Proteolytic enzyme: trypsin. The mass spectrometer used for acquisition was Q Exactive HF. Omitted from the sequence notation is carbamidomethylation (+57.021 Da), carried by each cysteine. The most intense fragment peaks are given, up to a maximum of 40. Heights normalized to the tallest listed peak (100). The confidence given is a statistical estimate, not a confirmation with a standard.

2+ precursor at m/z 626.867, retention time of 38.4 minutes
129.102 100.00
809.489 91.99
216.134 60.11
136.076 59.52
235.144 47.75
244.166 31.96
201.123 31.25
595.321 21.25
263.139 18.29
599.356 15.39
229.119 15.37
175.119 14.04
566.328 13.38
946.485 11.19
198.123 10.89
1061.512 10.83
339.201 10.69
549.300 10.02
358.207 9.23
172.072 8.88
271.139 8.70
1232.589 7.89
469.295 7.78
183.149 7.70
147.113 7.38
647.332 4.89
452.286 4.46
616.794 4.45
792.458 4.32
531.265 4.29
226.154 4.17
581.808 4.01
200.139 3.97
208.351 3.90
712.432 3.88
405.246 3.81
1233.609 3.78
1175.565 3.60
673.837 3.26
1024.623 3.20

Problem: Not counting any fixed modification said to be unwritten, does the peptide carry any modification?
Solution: No reportable modification.

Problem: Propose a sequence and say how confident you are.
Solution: DLSKPIGALNPK, confident, 99%

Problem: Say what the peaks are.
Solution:
y(1)-H2O	129.102
y(1)	147.113
a(2)	201.123
y(2)-H2O	226.154
b(2)	229.119
y(2)	244.166
internal PIGA	339.201
y(3)	358.207
y(8)++	405.246
internal PIGAL	452.286
y(9)++	469.295
internal PIGALN	566.328
y(6)	599.356
y(7)	712.432
y(8)-NH3	792.458
y(8)	809.489
y(10)	1024.623

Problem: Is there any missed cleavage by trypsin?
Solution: Zero missed sites.